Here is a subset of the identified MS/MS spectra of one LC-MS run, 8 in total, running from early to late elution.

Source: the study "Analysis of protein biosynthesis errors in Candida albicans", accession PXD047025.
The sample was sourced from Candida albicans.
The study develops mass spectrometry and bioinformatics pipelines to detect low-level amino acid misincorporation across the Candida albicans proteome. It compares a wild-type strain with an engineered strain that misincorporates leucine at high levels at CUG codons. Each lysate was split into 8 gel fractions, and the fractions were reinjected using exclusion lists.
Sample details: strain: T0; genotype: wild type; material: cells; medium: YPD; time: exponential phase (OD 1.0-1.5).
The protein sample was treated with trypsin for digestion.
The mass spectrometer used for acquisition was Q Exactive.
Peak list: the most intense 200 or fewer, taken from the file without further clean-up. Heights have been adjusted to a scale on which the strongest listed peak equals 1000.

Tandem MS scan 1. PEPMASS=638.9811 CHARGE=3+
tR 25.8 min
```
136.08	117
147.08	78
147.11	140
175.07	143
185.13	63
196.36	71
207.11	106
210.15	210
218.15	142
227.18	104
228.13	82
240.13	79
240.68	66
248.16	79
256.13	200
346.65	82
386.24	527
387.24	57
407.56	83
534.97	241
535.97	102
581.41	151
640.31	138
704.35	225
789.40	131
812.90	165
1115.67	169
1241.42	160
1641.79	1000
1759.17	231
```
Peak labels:
1641.79: y16
386.24: y4
704.35: y14++
256.13: b3-H2O
175.07: b2
218.15: y2
147.11: y1
240.13: internal PAA
147.08: a2
387.24: y4 M+1
Peptide: SSVSFSSTSEKSESVPAAK, 90%
Mods: none
Molecular formula: C80H131N21O33
Residues whose order the peaks leave open: S4-F5, S6-V15, P16-A17

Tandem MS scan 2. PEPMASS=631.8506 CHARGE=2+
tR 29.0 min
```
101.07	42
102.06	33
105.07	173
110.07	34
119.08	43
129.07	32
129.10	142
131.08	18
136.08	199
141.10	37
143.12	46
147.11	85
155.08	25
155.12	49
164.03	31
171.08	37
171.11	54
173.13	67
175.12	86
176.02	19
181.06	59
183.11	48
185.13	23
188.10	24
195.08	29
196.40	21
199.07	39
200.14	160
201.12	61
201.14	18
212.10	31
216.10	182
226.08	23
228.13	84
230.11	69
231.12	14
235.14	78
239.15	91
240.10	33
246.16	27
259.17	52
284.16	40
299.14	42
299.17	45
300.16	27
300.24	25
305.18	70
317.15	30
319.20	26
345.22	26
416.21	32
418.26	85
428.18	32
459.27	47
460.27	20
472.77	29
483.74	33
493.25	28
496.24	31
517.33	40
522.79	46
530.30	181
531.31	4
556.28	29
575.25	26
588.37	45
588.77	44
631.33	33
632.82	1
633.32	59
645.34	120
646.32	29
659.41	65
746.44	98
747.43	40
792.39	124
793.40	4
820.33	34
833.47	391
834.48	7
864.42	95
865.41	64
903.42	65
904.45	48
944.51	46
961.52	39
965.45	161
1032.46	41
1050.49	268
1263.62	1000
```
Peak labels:
833.47: y9
200.14: y2-H2O
129.10: y1-H2O
746.44: y8
147.11: y1
418.26: y4
305.18: y3
230.11: internal SAA
173.13: a2
659.41: y7
201.12: b2
183.11: b2-H2O
944.51: y10-NH3
522.79: y11-H2O++
588.37: y6
101.07: imm(Q)
299.14: internal STQ-H2O
517.33: y5
284.16: b3-H2O
961.52: y10
212.10: internal SAA-H2O
317.15: internal STQ
201.14: y2-H2O M+1
231.12: internal SAA M+1
834.48: y9 M+1
Peptide: LSTQSSAAVLSAK, 99%
Mods: none
Molecular formula: C53H95N15O20
Residues whose order the peaks leave open: L1-S2, S11-A12

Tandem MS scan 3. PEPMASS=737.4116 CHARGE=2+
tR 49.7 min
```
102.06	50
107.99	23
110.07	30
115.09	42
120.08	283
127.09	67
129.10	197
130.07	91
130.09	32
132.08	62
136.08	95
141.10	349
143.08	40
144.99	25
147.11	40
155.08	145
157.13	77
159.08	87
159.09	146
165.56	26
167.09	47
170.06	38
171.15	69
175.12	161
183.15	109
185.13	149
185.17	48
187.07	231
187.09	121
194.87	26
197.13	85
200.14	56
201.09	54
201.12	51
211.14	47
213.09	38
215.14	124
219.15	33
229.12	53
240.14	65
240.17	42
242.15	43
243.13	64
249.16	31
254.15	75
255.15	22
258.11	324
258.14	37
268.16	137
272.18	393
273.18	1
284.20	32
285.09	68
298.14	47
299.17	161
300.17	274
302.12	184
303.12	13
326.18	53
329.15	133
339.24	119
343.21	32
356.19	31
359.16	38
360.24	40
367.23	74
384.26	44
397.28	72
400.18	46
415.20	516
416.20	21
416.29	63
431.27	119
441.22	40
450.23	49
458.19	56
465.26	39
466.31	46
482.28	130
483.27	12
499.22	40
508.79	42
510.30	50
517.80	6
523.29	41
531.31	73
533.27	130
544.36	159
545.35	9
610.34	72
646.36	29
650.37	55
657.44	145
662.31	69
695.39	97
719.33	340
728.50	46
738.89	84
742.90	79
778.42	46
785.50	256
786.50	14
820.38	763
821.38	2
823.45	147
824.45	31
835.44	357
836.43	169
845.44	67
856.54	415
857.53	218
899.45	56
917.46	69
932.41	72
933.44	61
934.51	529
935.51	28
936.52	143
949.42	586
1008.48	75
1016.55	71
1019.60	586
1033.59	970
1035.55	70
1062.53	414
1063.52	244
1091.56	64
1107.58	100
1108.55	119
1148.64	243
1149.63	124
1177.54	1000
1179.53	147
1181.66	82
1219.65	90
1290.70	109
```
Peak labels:
934.51: y8
835.44: y7
120.08: imm(F)
299.17: b3
175.12: y1
185.13: b2
157.13: a2
650.37: y5
778.42: y6
523.29: b5-NH3
935.51: y8 M+1
Peptide: LANLQVGQTVQFR, 90%
Mods: none
Molecular formula: C65H108N20O19
Residues whose order the peaks leave open: L1-A2, L4-Q5, T9-F12

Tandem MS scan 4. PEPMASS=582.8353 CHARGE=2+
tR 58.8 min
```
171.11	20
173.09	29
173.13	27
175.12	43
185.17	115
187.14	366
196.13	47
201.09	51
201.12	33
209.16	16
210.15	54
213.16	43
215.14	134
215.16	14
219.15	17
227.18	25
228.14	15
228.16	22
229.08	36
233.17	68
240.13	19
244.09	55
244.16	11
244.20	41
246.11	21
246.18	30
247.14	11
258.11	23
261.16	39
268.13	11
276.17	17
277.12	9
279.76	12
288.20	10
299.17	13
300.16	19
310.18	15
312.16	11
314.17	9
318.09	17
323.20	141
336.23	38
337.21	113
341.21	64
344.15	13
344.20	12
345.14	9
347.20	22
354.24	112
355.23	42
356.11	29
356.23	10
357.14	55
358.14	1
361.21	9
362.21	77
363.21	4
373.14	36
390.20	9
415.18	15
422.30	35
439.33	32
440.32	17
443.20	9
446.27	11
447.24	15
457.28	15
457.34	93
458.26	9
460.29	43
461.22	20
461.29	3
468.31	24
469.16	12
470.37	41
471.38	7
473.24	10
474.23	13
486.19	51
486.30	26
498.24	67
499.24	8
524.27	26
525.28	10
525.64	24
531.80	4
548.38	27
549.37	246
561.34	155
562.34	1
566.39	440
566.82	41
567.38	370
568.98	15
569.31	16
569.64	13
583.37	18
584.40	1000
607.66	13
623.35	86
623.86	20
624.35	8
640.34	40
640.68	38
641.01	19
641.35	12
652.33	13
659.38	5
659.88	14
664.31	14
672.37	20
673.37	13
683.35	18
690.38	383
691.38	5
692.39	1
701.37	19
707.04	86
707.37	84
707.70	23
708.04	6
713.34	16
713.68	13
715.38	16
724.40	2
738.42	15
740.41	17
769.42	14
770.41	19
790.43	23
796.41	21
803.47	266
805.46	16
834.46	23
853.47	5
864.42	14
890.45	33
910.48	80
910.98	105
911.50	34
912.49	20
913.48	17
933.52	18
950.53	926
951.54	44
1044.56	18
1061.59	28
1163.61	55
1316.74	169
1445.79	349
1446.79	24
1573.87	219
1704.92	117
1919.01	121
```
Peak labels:
950.53: y8
690.38: y6
187.14: a2
803.47: y7
561.34: y5
215.14: b2
362.21: b3
951.54: y8 M+1
175.12: y1
460.29: y4
347.20: y3
672.37: y6-H2O
276.17: y2
457.28: b4-H2O
673.37: y6-H2O M+1
344.20: b3-H2O
390.20: internal FLE
691.38: y6 M+1
363.21: b3 M+1
461.29: y4 M+1
562.34: y5 M+1
692.39: y6 M+2
Peptide: TIFLETLATR, 99%
Mods: none
Molecular formula: C53H89N13O16
Residues whose order the peaks leave open: T1-I2
Probable second peptide in the scan: LVAEVDMKEALASGQFRPLTR, 4+, precursor 583.57. Ions: b2 213.16, y4 486.30, y9 1061.59, y12 1316.74, y13 1445.79, y14 1573.87, y15 1704.92, y17 1919.01

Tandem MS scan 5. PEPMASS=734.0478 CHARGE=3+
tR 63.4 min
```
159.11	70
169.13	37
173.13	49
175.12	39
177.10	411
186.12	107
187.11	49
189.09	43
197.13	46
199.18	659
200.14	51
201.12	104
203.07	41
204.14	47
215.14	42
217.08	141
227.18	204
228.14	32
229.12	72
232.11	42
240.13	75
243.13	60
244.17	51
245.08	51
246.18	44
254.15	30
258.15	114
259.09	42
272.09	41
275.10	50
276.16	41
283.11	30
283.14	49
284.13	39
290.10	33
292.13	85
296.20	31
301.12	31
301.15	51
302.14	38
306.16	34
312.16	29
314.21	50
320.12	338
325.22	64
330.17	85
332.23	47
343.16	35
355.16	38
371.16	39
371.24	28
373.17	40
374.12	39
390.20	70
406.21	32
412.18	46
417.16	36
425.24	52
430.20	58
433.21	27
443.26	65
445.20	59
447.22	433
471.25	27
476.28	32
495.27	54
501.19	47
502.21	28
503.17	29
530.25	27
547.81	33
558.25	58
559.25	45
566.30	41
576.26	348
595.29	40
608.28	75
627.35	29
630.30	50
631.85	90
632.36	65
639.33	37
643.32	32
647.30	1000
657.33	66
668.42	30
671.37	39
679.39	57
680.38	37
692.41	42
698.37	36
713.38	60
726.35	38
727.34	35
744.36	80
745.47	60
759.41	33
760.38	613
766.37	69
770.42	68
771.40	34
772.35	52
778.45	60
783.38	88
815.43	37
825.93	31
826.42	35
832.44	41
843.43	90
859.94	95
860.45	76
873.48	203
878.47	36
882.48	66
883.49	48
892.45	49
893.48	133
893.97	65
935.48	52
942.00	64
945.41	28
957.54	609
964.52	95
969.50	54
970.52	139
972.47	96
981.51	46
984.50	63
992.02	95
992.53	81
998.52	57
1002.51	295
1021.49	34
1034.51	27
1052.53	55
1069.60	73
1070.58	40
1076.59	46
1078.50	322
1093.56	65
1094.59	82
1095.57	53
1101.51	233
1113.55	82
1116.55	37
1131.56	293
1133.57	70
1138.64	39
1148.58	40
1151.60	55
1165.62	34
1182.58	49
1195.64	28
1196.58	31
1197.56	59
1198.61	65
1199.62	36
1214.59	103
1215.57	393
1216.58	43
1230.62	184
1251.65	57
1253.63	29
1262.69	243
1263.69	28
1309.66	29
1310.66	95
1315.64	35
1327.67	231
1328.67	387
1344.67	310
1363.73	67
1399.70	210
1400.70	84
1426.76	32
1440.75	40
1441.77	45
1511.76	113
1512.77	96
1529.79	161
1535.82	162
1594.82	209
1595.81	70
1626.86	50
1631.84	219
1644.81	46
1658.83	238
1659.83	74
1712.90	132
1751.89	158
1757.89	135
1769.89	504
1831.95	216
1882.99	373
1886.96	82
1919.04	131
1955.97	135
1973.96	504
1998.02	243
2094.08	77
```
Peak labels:
647.30: y6
199.18: a2
760.38: y7
1973.96: y18
447.22: y4
576.26: y5
1344.67: y12
1002.51: y9
1131.56: y10
1327.67: b12
227.18: b2
873.48: y8
1230.62: y11
1535.82: b14-H2O
1529.79: y14
217.08: internal SE
970.52: b9
1955.97: y18-H2O
1757.89: y16
258.15: y2-H2O
1511.76: y14-H2O
186.12: internal GK
201.12: internal IS
1512.77: y14-H2O M+1
1310.66: b12-NH3
330.17: internal ISE
1113.55: y10-H2O
1069.60: b10
229.12: internal LD
390.20: y3
443.26: b4
984.50: y9-H2O
243.13: internal EL
445.20: internal SELD
558.25: y5-H2O
425.24: b4-H2O
301.15: internal DGK
314.21: b3
173.13: internal IS-CO
1644.81: y15
189.09: internal SE-CO
259.09: internal EE
215.14: internal EL-CO
276.16: y2
1440.75: b13
373.17: y3-NH3
671.37: b6
343.16: internal NVE
296.20: b3-H2O
301.12: internal EGN
283.11: internal EGN-H2O
312.16: internal ISE-H2O
1309.66: b12-H2O
Peptide: LISELDGKNVEELIAEGNEK, 99%
Mods: none
Molecular formula: C94H158N24O36
Residues whose order the peaks leave open: G7-K8, E19-K20

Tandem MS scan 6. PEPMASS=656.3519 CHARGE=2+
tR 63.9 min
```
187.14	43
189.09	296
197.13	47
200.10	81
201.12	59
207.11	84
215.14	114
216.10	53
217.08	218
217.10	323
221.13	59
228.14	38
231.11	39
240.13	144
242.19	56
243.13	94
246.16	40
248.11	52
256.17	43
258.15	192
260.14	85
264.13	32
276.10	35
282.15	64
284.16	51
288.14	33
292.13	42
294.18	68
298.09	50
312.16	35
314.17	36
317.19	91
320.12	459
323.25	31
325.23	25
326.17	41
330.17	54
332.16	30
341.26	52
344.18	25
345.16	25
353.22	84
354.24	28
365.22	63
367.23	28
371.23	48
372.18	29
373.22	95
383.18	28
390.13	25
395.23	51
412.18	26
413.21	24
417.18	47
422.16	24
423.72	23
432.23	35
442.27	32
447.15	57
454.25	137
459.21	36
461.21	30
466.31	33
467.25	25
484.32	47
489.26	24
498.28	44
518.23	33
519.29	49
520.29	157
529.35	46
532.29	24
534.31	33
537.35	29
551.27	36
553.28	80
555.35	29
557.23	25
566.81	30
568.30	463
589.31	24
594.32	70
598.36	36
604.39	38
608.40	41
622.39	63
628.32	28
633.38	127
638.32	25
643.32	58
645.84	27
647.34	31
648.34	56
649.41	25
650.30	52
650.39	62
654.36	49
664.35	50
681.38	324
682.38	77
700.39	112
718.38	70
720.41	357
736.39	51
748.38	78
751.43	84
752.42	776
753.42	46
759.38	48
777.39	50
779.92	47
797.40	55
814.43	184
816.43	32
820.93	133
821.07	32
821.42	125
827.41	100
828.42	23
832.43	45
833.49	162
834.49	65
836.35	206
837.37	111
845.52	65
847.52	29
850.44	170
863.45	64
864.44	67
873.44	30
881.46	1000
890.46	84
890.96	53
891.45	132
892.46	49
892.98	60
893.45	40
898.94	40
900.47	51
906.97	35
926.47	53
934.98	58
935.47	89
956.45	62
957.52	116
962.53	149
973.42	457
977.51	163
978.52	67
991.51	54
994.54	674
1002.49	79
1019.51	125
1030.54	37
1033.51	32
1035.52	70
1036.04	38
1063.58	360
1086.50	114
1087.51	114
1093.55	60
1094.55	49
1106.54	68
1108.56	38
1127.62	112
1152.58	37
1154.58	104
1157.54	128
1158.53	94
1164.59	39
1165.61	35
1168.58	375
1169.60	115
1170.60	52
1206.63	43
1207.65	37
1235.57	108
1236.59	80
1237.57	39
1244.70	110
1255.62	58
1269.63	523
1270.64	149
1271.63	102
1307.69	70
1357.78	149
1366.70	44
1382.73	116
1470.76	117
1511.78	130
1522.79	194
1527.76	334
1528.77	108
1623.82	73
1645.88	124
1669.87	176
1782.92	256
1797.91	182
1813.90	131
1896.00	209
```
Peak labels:
1063.58: y9
720.41: y6
833.49: y7
520.29: y4
962.53: y8
633.38: y5
373.22: y3
317.19: y5++
221.13: a2
231.11: b2-H2O
332.16: b3-H2O
461.21: b4-H2O
Peptide: FTTELSLFPTR, 90%
Mods: none
Molecular formula: C61H94N14O18
Residues whose order the peaks leave open: F1-T2, P9-R11

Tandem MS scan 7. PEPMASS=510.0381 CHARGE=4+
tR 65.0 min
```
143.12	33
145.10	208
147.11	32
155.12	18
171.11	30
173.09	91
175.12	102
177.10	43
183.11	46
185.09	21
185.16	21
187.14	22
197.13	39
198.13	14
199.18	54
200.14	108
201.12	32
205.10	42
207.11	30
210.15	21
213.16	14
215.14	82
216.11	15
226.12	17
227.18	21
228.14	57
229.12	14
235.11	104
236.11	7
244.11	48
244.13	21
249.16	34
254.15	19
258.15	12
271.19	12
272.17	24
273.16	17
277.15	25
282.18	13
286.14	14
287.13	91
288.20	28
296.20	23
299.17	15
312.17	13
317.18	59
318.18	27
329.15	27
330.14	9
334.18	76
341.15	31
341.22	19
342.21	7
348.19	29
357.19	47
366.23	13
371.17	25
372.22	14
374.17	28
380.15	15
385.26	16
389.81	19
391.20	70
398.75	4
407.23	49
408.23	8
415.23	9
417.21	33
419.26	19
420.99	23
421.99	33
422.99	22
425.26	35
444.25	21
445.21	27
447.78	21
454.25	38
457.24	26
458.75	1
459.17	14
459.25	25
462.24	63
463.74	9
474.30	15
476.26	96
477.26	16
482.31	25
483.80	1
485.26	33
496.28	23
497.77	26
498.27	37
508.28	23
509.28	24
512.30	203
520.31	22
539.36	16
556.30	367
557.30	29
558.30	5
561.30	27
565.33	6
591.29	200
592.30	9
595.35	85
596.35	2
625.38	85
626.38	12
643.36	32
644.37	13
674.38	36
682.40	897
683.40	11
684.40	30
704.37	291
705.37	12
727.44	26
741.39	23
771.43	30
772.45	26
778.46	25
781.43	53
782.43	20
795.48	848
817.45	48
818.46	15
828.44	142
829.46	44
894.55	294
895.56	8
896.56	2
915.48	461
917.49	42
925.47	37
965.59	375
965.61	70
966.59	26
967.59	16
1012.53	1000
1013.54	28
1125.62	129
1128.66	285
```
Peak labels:
1012.53: y9
915.48: y8
556.30: y4
704.37: y12-NH3++
828.44: y7
1125.62: y10
175.12: y1
595.35: b6-H2O
215.14: a2
781.43: b7-H2O
357.19: internal LGW
771.43: y6
684.40: y5
557.30: y4 M+1
1013.54: y9 M+1
329.15: internal PSGS
497.77: y9-H2O++
459.25: y3
741.39: y13++
782.43: b7-H2O M+1
273.16: internal GSK
312.17: y2
342.21: b3
558.30: y4 M+2
596.35: b6-H2O M+1
Peptide: EIVTLGWIIPSGSKPFHR, 99%
Mods: none
Molecular formula: C96H149N25O24
Residues whose order the peaks leave open: E1-V3, T4-L5, G6-I8
Probable second peptide in the scan: TANLYAVLGLSHLR, 3+, precursor 509.96. Ions: b2 173.09, b3 287.13, y2 288.20, y3 425.26, y4 512.30, y5 625.38, y6 682.40, y7 795.48, y8 894.55, y9 965.59

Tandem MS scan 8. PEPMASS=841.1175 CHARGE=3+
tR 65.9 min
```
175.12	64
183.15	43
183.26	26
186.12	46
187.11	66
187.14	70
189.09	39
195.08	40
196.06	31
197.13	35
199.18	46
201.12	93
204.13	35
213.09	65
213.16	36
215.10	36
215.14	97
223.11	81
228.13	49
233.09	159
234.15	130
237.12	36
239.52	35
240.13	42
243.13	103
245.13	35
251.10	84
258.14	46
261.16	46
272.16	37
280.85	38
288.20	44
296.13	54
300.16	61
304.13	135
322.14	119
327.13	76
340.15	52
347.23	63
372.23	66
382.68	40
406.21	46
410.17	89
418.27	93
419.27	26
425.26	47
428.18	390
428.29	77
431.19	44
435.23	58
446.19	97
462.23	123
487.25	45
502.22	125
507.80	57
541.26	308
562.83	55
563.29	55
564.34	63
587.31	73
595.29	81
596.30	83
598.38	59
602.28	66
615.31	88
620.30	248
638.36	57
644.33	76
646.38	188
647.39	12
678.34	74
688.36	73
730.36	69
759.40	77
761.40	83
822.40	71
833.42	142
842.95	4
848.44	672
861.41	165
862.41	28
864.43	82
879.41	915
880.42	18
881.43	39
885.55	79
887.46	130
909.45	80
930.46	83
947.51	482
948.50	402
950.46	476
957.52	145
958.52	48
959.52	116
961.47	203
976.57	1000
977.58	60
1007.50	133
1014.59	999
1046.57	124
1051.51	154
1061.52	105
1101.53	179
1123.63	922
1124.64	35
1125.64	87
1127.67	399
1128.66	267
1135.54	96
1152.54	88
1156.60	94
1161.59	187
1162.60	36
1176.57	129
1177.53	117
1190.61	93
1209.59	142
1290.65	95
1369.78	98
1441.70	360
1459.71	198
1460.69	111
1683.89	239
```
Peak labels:
1014.59: b10
879.41: y9
950.46: y10
1127.67: b11
620.30: y6
861.41: y9-H2O
1051.51: y11
462.23: y4
1369.78: b13
1135.54: y12-NH3
1152.54: y12
223.11: y4-NH3++
885.55: b9
428.29: b4
822.40: y8
564.34: b11++
300.16: internal GLE
507.80: b10++
563.29: y5
261.16: y2
862.41: y9-H2O M+1
880.42: y9 M+1
Peptide: KSIVSISGLEILETTAGTTGTSNNK, 99%
Mods: none
Molecular formula: C106H185N29O41
Residues whose order the peaks leave open: K1-V4, S5-L9, L12-E13, S22-N23, N24-K25